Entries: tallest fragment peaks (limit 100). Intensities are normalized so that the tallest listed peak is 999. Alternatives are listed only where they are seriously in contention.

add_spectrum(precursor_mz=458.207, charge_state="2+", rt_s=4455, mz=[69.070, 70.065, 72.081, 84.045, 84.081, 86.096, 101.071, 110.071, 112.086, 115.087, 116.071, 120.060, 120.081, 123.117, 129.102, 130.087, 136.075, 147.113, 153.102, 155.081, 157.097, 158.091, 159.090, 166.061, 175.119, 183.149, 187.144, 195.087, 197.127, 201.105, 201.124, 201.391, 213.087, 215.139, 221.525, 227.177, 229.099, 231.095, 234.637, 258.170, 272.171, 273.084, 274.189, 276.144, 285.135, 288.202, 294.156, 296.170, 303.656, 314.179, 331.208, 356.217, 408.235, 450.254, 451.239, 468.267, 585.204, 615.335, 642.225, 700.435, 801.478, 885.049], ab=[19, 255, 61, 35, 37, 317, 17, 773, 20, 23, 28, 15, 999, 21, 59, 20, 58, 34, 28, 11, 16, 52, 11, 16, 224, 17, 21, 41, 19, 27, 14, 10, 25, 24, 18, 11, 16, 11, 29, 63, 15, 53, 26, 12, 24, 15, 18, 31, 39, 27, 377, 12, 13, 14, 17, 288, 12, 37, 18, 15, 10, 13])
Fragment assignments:
- 175.119: y1
- 274.189: y2
- 331.208: y3
- 468.267: y4
- 234.637: y4^2
- 585.204: b5
- 642.225: b6
- 158.091: y1-NH3
- 314.179: y3-NH3
- 450.254: y4-H2O
- 451.239: y4-NH3
- 129.102: internal GV-CO
- 157.097: internal GV
- 195.087: internal HG
- 294.156: internal HGV
- 72.081: immonium V
- 84.045: immonium E-H2O
- 110.071: immonium H
- 112.086: immonium R-NH3
Peptide matches:
#1 EASC[+57.0215]HGVR - 0.90
Elemental formula: C35H58N14O13S
Calculated mass: 914.4028 Da
Explained intensity: 46%
Organism: Homo sapiens

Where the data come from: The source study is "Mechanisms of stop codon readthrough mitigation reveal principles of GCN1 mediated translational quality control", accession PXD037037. Species in the dataset: Caenorhabditis elegans and Homo sapiens. Enzyme used for proteolysis: trypsin. Measured on Q Exactive HF (HCD).